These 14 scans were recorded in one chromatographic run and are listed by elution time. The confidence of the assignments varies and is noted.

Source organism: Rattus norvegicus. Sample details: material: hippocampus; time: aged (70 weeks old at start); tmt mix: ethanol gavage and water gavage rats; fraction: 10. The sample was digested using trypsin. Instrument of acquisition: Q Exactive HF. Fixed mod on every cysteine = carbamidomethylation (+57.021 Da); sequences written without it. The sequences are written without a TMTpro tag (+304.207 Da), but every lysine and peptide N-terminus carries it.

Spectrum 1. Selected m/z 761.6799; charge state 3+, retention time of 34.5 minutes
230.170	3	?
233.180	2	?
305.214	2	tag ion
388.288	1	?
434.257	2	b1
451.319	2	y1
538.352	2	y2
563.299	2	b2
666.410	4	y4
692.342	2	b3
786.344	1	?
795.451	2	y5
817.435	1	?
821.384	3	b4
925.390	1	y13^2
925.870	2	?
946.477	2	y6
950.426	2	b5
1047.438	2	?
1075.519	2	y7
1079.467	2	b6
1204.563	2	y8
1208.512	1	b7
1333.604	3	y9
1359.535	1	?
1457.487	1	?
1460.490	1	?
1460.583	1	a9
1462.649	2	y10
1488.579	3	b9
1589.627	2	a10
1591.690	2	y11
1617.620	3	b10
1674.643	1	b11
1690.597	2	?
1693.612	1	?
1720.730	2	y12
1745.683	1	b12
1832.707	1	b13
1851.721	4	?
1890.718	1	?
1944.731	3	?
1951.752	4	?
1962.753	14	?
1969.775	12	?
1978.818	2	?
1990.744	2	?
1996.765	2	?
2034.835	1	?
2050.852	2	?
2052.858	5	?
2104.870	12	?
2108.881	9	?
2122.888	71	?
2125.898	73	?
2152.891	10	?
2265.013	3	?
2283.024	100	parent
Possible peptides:
#1 EEEEEEEEEEGASK + a sodium ion in place of a proton (+21.982 Da) (site open) [40%]

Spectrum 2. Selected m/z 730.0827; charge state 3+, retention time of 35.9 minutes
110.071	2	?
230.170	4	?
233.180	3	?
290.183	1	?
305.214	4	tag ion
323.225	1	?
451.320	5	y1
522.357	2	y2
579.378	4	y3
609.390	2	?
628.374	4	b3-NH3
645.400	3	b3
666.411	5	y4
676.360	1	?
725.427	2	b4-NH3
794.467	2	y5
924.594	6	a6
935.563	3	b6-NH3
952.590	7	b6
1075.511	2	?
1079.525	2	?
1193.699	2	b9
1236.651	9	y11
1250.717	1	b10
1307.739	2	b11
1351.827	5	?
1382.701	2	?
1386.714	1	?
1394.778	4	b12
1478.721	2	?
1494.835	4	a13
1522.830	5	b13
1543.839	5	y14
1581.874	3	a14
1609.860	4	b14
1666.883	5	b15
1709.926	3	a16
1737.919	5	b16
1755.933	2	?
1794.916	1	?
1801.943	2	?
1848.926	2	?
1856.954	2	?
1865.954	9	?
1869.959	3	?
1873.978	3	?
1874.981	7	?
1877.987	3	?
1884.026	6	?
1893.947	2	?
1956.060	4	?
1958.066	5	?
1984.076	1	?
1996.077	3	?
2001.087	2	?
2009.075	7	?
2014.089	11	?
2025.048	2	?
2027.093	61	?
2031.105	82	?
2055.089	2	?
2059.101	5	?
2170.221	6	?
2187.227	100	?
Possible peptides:
#1 PSRPPLPGSGGSQSGAK [99%]
Molecular formula: C82[13C]14H160N24[15N]4O29; Error: +0.3 ppm; Species: Rattus norvegicus; Cleavage: one end was not made by the enzyme

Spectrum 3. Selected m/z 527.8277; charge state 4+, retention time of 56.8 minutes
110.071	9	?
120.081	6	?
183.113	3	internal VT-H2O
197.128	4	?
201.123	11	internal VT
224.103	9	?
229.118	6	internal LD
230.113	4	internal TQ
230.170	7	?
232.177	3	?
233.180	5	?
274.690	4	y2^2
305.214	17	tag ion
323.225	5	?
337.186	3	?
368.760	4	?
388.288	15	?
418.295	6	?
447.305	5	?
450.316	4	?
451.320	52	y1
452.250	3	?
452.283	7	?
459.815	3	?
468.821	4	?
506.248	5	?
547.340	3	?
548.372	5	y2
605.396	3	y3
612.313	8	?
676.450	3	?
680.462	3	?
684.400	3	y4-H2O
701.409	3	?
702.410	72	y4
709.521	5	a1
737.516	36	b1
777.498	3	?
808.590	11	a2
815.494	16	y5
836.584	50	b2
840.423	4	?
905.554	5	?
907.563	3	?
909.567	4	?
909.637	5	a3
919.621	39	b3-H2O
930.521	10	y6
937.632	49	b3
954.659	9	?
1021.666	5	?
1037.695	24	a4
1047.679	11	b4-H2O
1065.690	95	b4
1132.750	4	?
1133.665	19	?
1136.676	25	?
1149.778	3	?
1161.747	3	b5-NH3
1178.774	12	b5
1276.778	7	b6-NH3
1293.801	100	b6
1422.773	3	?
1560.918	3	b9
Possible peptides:
#1 KVTQLDLD[-18.0106]GPK [90%]
Molecular formula: C77[13C]21H165N17[15N]6O26; Error: -0.3 ppm; Species: Rattus norvegicus

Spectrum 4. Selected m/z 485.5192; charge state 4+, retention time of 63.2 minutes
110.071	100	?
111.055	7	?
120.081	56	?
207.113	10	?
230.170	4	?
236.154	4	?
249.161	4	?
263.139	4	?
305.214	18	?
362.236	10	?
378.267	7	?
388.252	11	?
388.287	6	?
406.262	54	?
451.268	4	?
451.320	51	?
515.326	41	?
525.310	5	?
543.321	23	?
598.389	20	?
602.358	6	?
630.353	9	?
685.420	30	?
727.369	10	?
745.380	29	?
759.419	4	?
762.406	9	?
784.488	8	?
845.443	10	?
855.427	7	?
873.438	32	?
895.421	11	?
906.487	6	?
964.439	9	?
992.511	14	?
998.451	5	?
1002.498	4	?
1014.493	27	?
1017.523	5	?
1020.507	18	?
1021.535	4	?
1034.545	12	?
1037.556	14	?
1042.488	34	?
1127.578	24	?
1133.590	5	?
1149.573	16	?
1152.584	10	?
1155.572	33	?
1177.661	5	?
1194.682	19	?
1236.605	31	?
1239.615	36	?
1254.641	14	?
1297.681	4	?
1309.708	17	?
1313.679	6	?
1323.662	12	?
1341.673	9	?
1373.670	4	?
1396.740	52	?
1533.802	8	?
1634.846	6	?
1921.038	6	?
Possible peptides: unidentified

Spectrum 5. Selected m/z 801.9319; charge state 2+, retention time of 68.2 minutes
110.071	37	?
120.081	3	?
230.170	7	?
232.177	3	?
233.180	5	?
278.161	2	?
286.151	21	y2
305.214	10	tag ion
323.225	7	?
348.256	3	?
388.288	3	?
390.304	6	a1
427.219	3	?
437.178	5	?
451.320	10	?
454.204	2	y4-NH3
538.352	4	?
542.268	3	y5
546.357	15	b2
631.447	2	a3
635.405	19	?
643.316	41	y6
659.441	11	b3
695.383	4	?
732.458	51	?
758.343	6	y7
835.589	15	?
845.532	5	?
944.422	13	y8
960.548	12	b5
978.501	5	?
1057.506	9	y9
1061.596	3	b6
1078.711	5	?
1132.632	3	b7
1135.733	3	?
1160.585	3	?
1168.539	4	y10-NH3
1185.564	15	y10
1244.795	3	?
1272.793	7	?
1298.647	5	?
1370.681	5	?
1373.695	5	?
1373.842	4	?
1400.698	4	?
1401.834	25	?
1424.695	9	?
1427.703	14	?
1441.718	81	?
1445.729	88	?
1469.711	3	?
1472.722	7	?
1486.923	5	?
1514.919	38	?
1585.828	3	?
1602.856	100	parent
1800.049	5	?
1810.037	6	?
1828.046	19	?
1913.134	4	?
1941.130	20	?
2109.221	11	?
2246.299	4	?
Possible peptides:
#1 LQIWDTAGQE[-18.0106]R [70%]
#2 LQLWDTAGQE[-18.0106]R [10%]
Leucine and isoleucine cannot be told apart here.

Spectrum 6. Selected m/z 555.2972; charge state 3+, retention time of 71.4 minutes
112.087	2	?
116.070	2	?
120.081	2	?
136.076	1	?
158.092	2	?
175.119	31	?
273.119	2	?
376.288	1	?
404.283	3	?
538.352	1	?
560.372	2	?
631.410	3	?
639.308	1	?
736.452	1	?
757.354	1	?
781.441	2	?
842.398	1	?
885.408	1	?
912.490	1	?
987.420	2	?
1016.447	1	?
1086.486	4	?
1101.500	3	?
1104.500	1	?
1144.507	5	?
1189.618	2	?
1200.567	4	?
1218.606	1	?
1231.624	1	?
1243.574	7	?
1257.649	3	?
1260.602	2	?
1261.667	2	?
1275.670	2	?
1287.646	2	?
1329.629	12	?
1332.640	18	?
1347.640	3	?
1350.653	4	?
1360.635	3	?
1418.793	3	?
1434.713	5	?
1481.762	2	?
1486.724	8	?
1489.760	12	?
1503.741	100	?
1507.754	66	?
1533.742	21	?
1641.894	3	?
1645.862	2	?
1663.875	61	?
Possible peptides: no confident match

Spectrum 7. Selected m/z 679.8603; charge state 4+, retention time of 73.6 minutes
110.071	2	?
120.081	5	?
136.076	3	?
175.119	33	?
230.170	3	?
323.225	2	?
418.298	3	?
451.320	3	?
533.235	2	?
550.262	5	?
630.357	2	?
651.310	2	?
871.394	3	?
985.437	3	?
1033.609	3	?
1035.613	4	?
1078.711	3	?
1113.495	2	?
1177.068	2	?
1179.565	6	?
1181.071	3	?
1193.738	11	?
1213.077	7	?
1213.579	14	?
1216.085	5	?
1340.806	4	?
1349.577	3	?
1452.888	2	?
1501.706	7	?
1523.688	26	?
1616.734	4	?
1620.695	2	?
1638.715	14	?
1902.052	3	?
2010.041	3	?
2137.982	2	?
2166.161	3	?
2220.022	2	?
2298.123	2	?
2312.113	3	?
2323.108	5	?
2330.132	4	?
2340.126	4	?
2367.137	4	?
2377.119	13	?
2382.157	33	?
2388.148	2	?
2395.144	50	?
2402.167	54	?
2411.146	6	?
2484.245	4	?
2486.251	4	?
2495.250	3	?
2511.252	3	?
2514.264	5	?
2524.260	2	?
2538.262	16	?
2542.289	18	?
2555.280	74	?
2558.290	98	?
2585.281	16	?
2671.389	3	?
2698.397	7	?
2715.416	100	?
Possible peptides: unknown

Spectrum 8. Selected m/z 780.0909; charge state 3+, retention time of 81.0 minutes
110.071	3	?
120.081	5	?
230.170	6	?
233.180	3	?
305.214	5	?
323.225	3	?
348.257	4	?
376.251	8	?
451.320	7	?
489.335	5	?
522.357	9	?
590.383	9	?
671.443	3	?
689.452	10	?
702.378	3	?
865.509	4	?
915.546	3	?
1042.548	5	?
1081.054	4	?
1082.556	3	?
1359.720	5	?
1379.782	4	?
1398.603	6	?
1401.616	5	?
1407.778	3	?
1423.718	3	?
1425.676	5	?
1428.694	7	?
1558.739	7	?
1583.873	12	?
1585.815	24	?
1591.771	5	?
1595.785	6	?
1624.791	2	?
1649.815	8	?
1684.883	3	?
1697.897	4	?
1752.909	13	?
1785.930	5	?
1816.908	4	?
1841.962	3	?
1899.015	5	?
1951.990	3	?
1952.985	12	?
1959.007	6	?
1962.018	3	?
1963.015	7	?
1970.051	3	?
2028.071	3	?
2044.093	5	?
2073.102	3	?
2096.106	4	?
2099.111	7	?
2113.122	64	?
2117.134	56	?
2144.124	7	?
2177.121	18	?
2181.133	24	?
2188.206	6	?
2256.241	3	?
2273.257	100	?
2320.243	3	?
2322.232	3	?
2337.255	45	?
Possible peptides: none found

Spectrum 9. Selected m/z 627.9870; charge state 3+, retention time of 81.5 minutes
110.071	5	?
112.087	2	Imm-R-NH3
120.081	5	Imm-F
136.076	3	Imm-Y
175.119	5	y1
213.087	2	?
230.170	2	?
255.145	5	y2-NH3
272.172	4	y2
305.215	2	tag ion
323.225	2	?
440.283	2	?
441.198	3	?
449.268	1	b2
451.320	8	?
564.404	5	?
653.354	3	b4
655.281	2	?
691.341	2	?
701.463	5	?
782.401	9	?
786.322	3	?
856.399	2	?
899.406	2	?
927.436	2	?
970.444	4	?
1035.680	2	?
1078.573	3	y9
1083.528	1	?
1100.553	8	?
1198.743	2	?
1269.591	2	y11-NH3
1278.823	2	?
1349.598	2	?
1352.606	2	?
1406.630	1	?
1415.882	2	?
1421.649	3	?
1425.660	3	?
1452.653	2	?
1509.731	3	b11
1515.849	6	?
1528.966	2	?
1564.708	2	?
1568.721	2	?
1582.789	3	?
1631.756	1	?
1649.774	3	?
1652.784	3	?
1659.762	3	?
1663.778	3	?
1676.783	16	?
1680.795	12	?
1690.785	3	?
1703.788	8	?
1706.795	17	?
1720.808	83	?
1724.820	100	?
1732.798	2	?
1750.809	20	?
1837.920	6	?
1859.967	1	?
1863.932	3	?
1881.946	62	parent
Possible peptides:
#1 GSFGELALMYNTPR + a sodium ion in place of a proton (+21.982 Da) (site open) [40%]

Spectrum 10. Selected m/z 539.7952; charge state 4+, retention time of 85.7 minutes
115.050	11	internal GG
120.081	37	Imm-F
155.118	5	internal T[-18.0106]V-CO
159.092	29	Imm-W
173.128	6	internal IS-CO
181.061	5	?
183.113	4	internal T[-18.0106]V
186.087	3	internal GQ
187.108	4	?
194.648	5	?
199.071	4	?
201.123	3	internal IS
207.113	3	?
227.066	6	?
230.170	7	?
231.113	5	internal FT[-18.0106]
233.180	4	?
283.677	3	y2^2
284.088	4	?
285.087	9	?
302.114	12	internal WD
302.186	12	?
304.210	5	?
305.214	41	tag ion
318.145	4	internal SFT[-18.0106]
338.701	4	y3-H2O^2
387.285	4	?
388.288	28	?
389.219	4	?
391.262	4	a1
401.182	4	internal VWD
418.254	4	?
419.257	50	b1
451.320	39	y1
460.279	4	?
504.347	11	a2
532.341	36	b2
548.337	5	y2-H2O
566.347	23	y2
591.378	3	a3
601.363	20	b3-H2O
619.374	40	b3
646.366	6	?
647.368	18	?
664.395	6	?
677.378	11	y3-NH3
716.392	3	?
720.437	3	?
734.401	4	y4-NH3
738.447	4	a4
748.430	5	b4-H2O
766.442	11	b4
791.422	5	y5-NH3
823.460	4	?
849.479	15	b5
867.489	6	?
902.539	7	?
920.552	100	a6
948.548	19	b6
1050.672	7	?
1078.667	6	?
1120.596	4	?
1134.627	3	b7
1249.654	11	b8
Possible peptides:
#1 NISFT[-18.0106]VWDVGGQDK [40%]
#2 NISFTVWD[-18.0106]VGGQDK [35%]
The peaks do not settle the modification site.

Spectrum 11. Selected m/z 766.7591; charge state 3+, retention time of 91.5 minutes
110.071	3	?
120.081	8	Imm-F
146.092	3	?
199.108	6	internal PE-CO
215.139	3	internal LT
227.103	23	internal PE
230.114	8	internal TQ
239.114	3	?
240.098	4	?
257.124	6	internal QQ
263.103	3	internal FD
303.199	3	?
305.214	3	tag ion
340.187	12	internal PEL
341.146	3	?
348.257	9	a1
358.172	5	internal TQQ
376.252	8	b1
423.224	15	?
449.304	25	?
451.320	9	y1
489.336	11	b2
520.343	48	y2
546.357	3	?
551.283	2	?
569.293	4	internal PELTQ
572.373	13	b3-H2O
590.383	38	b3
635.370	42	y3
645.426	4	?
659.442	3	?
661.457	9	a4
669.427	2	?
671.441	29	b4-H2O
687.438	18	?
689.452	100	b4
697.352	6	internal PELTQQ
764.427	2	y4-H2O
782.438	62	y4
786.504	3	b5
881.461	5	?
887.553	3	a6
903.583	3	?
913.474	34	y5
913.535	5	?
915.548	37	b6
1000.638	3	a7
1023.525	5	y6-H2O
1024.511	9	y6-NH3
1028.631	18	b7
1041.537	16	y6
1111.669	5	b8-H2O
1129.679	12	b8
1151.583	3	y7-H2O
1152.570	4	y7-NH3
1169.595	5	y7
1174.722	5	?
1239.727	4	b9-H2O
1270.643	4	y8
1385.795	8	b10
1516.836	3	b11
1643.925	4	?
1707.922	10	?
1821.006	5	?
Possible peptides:
#1 ALTVPELTQQMFDS[-18.0106]K [90%]
Molecular formula: C91[13C]14H170N20[15N]4O30S; Error: -1.4 ppm

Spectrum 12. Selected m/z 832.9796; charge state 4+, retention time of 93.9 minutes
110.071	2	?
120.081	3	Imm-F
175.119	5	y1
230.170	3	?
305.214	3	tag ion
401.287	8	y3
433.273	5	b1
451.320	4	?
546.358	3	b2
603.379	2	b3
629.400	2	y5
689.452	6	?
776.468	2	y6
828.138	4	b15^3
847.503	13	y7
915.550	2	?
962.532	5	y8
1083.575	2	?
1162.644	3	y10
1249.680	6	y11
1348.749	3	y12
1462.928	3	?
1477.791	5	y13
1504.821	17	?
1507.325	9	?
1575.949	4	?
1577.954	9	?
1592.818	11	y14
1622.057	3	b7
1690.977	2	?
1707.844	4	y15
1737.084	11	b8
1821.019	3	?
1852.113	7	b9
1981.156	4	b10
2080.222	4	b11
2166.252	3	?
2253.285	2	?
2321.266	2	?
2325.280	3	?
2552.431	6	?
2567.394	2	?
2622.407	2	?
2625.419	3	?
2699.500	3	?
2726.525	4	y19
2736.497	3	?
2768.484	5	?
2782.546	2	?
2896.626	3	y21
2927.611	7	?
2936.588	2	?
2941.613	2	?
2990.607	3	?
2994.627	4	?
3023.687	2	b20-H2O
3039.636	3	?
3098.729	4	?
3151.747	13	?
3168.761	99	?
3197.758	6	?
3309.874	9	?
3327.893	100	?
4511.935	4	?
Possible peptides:
#1 QLGPGKKN[+0.9840]DEVSSLDAFLDLIR [99%]
Molecular formula: C130[13C]21H249N31[15N]6O45; Error: +1.0 ppm

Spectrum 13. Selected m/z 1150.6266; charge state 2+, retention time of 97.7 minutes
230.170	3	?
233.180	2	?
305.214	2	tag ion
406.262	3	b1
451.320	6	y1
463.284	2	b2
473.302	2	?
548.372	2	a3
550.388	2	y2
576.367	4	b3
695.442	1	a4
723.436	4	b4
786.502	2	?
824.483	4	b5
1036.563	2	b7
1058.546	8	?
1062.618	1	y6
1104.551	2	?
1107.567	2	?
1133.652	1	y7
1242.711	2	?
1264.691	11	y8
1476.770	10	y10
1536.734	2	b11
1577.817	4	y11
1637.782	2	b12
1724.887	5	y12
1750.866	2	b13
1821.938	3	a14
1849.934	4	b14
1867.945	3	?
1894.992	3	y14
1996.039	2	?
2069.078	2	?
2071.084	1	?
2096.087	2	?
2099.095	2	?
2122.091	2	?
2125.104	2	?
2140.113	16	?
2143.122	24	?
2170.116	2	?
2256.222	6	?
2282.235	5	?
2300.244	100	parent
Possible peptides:
#1 TGLFTPDMAFETIVK with a sodium ion in place of a proton (+21.982 Da); the site is not settled [90%]
Species: Rattus norvegicus

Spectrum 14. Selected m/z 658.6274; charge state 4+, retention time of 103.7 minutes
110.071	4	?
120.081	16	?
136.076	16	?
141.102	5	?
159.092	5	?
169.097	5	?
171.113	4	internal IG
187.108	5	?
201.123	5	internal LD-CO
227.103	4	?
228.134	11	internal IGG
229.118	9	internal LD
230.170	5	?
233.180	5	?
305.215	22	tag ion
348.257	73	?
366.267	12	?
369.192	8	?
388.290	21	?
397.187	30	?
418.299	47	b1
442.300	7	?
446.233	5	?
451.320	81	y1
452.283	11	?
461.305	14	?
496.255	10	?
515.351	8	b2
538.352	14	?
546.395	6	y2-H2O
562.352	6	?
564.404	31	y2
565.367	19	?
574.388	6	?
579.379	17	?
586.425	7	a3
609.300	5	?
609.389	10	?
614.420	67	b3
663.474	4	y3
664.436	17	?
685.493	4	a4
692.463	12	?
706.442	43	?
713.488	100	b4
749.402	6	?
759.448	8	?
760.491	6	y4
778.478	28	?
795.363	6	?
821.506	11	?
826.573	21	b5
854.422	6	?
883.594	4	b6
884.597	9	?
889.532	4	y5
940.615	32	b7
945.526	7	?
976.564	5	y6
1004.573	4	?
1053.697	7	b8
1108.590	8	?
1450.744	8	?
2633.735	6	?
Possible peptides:
#1 LPVVIGGLLDVDCSED[-18.0106]VIK [75%]
#2 LPVVIGGLLDVDCS[-18.0106]EDVIK [5%]
#3 LPVVIGGLLDVDCSE[-18.0106]DVIK [5%]
The peaks do not settle the modification site.
Species: Rattus norvegicus